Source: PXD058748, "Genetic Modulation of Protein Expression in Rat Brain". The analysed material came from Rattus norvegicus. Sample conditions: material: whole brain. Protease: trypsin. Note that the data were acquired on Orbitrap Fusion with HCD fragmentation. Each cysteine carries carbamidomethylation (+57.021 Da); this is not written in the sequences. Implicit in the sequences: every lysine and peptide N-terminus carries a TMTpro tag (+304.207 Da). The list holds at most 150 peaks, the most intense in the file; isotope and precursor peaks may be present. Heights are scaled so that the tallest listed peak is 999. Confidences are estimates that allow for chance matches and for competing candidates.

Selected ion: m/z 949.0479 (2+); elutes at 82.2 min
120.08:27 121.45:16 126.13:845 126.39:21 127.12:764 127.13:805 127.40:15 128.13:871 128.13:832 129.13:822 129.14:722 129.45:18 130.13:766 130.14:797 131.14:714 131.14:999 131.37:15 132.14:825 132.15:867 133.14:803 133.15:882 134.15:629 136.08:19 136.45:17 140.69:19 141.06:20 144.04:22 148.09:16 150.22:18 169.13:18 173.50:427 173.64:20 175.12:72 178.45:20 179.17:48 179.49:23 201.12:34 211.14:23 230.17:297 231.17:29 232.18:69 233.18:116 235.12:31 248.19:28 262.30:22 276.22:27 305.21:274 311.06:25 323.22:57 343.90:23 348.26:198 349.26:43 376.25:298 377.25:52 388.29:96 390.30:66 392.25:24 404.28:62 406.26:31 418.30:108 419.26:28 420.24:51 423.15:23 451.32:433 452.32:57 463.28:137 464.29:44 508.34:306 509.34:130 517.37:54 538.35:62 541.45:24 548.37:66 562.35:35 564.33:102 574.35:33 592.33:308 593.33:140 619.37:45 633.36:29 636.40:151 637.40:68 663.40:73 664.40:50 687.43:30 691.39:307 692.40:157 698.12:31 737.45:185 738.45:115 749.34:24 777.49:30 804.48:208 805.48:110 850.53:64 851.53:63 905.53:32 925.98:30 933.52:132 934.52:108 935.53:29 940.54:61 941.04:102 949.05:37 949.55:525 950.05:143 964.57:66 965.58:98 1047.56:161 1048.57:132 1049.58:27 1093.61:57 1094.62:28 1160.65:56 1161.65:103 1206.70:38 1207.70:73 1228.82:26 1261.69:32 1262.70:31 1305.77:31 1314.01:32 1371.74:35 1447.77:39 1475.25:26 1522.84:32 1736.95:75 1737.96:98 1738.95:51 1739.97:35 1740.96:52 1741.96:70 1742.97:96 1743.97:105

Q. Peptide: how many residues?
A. The peptide is 12 residues long.

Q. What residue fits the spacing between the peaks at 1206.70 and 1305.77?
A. For a gap of 99.07, the match is valine (V), with residue mass 99.07.

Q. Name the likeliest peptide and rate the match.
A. ASEVLENLTQGK
Chance of being right: 0.99
Competing matches: none found

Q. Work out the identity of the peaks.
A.
- tag reporter, 126.13
- tag reporter, 127.12
- tag reporter, 127.13
- tag reporter, 128.13
- tag reporter, 128.13
- tag reporter, 129.13
- tag reporter, 129.14
- tag reporter, 130.13
- tag reporter, 130.14
- tag reporter, 131.14
- tag reporter, 131.14
- tag reporter, 132.14
- tag reporter, 132.15
- tag reporter, 133.14
- tag reporter, 133.15
- tag reporter, 134.15
- intact tag, 305.21
- a(1), 348.26
- a(1) M+1, 349.26
- b(1), 376.25
- b(1) M+1, 377.25
- y(1), 451.32
- y(1) M+1, 452.32
- b(2), 463.28
- b(2) M+1, 464.29
- y(2), 508.34
- y(2) M+1, 509.34
- a(3), 564.33
- b(3), 592.33
- b(3) M+1, 593.33
- y(3)-NH3, 619.37
- y(3), 636.40
- y(3) M+1, 637.40
- a(4), 663.40
- a(4) M+1, 664.40
- b(4), 691.39
- b(4) M+1, 692.40
- y(4), 737.45
- y(4) M+1, 738.45
- b(5), 804.48
- b(5) M+1, 805.48
- y(5), 850.53
- y(5) M+1, 851.53
- a(6), 905.53
- b(6), 933.52
- b(6) M+1, 934.52
- b(6) M+2, 935.53
- precursor-NH3^2, 940.54
- precursor-NH3^2 M+1, 941.04
- precursor^2, 949.05
- y(6), 964.57
- b(7), 1047.56
- b(7) M+1, 1048.57
- b(7) M+2, 1049.58
- y(7), 1093.61
- y(7) M+1, 1094.62
- b(8), 1160.65
- y(8), 1206.70
- b(9), 1261.69
- b(9) M+1, 1262.70
- y(9), 1305.77
- b(10)-H2O, 1371.74

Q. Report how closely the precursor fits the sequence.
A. The calculated m/z equals 949.0479; accordingly, the error equals 0.0 ppm.

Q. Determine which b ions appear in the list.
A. b1, b2, b3, b4, b5, b6, b7, b8 and b9.